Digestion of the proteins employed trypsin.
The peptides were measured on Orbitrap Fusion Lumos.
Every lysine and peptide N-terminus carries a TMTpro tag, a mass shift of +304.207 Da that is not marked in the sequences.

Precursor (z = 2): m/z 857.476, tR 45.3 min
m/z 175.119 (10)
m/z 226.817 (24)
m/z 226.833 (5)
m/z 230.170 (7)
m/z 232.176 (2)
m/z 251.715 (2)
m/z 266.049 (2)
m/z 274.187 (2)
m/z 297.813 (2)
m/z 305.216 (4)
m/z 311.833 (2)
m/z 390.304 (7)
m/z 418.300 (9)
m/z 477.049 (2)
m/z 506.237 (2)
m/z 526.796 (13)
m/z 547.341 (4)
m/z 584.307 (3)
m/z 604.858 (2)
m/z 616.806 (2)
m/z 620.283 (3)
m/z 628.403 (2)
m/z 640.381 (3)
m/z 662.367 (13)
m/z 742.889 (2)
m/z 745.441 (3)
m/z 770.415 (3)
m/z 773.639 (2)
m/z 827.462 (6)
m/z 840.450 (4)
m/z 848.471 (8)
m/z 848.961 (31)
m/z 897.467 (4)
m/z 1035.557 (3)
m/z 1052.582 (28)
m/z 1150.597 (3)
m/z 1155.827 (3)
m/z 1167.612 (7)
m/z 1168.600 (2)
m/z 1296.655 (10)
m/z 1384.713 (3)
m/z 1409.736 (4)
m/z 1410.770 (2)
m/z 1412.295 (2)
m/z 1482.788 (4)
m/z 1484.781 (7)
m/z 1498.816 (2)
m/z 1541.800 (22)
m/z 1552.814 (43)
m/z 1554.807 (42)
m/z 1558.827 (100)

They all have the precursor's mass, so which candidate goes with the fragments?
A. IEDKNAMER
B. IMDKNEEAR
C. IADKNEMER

Choose A, IEDKNAMER.

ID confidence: confident, 99%
Fragment matches: y1 at 175.119; tag ion at 305.216; a1 at 390.304; b1 at 418.300; y4 at 506.237; y6^2 at 526.796; b2 at 547.341; y7^2 at 584.307; b5^2 at 604.858; y5 at 620.283; b6^2 at 640.381; b3 at 662.367; b8^2 at 770.415; parent-H2O^2 at 848.471; parent-NH3^2 at 848.961; y6-NH3 at 1035.557; y6 at 1052.582; y7 at 1167.612; y8 at 1296.655